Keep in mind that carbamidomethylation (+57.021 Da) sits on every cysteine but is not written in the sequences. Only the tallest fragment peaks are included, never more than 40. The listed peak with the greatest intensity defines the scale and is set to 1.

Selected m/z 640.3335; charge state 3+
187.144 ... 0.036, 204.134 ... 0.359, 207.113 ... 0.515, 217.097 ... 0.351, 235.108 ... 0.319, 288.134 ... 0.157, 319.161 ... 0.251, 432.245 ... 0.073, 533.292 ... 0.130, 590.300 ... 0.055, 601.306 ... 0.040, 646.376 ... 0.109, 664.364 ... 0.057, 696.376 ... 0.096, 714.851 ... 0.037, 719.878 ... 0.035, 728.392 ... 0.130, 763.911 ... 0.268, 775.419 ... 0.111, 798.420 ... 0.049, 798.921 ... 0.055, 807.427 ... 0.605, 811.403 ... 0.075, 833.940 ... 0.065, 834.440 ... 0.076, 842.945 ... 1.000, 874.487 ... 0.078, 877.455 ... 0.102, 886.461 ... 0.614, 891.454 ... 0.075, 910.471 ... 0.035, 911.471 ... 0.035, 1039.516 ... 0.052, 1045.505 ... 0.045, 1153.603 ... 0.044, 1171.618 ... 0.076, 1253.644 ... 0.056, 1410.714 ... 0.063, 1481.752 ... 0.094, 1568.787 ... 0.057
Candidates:
1. FSASAQRPAEVELTIDGK, secure
Calculated mass: 1917.9796 Da; Precursor mass error: -0.5 ppm; Explained intensity: 88%; Cleavages seen: 14 of 17; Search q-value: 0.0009; Taxon: Chaetomium thermophilum; Precursor neutral mass: 1917.979 Da; Specificity: one end was not made by the enzyme; Stretches of unproven order: P8-E10, G17-K18
Peak annotations: y2 = 204.13, a2 = 207.11, b2-H2O = 217.10, b2 = 235.11, b3-H2O = 288.13, y3 = 319.16, y4 = 432.25, y5 = 533.29, y6 = 646.38, y12^2 = 664.36, y13-NH3^2 = 719.88, y13^2 = 728.39, y14^2 = 763.91, y7 = 775.42, y15-H2O^2 = 798.42, y15-NH3^2 = 798.92, y15^2 = 807.43, y16-H2O^2 = 833.94, y16-NH3^2 = 834.44, y16^2 = 842.95, y8 = 874.49, y17-H2O^2 = 877.46, y17^2 = 886.46, b10 = 1045.51, y11-H2O = 1153.60, y11 = 1171.62

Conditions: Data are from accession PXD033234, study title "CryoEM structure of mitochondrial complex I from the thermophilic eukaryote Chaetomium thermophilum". The sample was sourced from Thermochaetoides thermophila. Experimental condition: material: purified mitochondrial complex I. The protease used was trypsin. For these measurements the instrument was Orbitrap Fusion Lumos and fragmentation was done by HCD.